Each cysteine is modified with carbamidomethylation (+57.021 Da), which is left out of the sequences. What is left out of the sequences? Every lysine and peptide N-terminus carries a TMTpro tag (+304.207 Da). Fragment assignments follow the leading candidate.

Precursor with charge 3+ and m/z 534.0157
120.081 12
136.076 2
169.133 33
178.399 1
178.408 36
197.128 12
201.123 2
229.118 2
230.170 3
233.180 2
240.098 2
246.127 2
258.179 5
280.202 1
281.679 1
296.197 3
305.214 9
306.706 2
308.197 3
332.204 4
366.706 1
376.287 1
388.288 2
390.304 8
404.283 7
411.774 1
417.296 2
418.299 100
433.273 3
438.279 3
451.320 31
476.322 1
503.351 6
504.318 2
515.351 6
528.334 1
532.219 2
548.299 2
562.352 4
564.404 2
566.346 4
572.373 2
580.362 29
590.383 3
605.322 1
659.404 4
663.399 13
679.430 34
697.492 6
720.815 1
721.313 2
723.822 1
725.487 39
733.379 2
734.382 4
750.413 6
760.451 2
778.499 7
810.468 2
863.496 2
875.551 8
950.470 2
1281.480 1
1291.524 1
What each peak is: 451.320 [y1] | 580.362 [y2] | 679.430 [y3] | 778.499 [y4] | 875.551 [y5] | 438.279 [y5^2+] | 418.299 [b1] | 515.351 [b2] | 725.487 [b4] | 562.352 [y2-H2O] | 281.679 [y2-H2O^2+] | 390.304 [a1] | 697.492 [a4] | 528.334 [precursor-NH3^3+] | 169.133 [int(PV-CO)] | 197.128 [int(PV)] | 201.123 [int(VE-CO)] | 229.118 [int(VE)] | 296.197 [int(PVV)] | 308.197 [int(PPL)] | 504.318 [int(PPLPV)] | 305.214 [whole tag]
Ranked matches:
#1 LPPLPVVEK: near certain, 99%
Modified residues: only the fixed ones; Monoisotopic mass: 1599.0257 Da; Explained intensity: 68%; Protein: Double-stranded RNA-binding protein Staufen homolog 2 (STAU2, Q9NUL3); Position in protein: 275-283; Taxon: Homo sapiens; Observed mass: 1599.025 Da; Residues whose order the peaks leave open: P3-L4

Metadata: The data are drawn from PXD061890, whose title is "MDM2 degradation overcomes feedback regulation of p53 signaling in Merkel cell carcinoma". organism=Homo sapiens. Cells lysed in 8 M urea/EPPS, reduced (TCEP), alkylated (iodoacetamide), methanol-chloroform precipitated, trypsin digested, TMT labelled and fractionated; analysed on Orbitrap Fusion Lumos. Digested with trypsin. Precursors were fragmented using HCD; instrument: Orbitrap Fusion Lumos.